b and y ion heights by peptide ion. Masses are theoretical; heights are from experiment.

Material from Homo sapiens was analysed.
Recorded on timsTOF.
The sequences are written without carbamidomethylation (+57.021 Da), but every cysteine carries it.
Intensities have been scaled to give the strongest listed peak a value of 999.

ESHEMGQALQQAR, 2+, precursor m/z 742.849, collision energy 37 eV
(354.141, 349) b3, (483.183, 743) b4, (614.224, 341) b5,
(615.357, 619) y5, (686.394, 341) y6, (799.304, 503) b7,
(814.453, 240) y7, (870.341, 999) b8, (871.474, 837) y8,
(983.425, 263) b9, (1002.515, 767) y9, (1131.557, 380) y10

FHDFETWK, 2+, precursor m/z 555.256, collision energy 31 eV
(285.135, 644) b2, (333.192, 359) y2, (400.162, 396) b3,
(434.240, 537) y3, (547.230, 285) b4, (563.282, 240) y4,
(676.273, 237) b5, (710.351, 392) y5, (777.320, 163) b6,
(825.378, 999) y6, (962.437, 237) y7, (963.400, 318) b7

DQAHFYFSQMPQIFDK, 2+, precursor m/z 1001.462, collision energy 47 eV
(315.130, 694) b3, (409.208, 390) y3, (452.189, 999) b4,
(599.257, 432) b5, (747.404, 525) y6, (762.321, 517) b6,
(878.444, 660) y7, (1124.480, 423) b9, (1240.603, 466) y10,
(1255.520, 517) b10, (1352.573, 779) b11, (1480.631, 500) b12

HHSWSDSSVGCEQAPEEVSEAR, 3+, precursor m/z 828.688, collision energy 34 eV
(275.125, 130) b2, (318.138, 206) b5^2, (419.167, 320) b7^2,
(458.722, 223) y8^2, (462.231, 186) y4, (462.683, 20) b8^2,
(494.241, 223) y9^2, (540.728, 179) b10^2, (548.236, 210) b4,
(558.270, 181) y10^2, (561.299, 122) y5, (620.744, 241) b11^2,
(635.268, 181) b5, (685.265, 559) b12^2, (690.342, 192) y6,
(702.807, 124) y12^2, (731.317, 144) y13^2, (749.294, 157) b13^2,
(750.295, 181) b6, (780.852, 135) y14^2, (784.813, 404) b14^2,
(819.384, 49) y7, (824.368, 208) y15^2, (833.339, 130) b15^2,
(837.327, 203) b7, (867.884, 199) y16^2, (897.860, 157) b16^2,
(916.437, 999) y8, (924.359, 139) b8, (925.397, 186) y17^2,
(962.382, 126) b17^2, (968.913, 177) y18^2, (987.474, 228) y9,
(1011.916, 172) b18^2, (1023.428, 95) b9, (1080.449, 177) b10,
(1115.533, 24) y10, (1240.480, 46) b11, (1244.575, 254) y11,
(1369.523, 122) b12, (1461.627, 27) y13

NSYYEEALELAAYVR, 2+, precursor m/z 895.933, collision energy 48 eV
(365.146, 651) b3, (508.288, 500) y4, (528.209, 999) b4,
(821.452, 395) y7, (1005.573, 674) y9, (1134.615, 616) y10,
(1283.579, 964) b11

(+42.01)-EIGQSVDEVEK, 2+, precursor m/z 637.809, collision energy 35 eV
(276.155, 226) y2, (557.257, 999) b5, (619.293, 121) y5,
(656.325, 611) b6, (718.362, 283) y6, (900.395, 235) b8,
(999.463, 433) b9, (1128.505, 194) b10

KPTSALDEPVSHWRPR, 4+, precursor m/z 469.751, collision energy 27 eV
(226.155, 407) b2, (307.680, 435) y4^2, (357.195, 467) b7^2,
(376.209, 518) y5^2, (414.235, 259) b4, (419.725, 587) y6^2,
(428.273, 236) y3, (469.259, 578) y7^2, (485.272, 282) b5,
(517.786, 999) y8^2, (582.307, 522) y9^2, (598.356, 287) b6,
(614.352, 278) y4, (639.821, 458) y10^2, (696.363, 342) y11^2,
(713.383, 472) b7, (751.411, 153) y5, (842.425, 513) b8

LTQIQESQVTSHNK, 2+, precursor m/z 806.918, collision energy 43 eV
(343.198, 682) b3, (398.215, 528) y3, (456.282, 609) b4,
(485.247, 552) y4, (584.340, 341) b5, (586.294, 406) y5,
(685.363, 390) y6, (713.383, 390) b6, (800.415, 341) b7,
(813.421, 89) y7, (900.453, 999) y8, (1027.542, 739) b9,
(1029.496, 276) y9, (1157.555, 471) y10, (1270.639, 422) y11

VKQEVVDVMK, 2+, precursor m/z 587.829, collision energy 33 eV
(356.229, 285) b3, (492.249, 659) y4, (584.340, 626) b5,
(591.317, 494) y5, (683.409, 779) b6, (690.385, 307) y6,
(798.436, 527) b7, (819.428, 999) y7, (897.504, 318) b8,
(947.487, 637) y8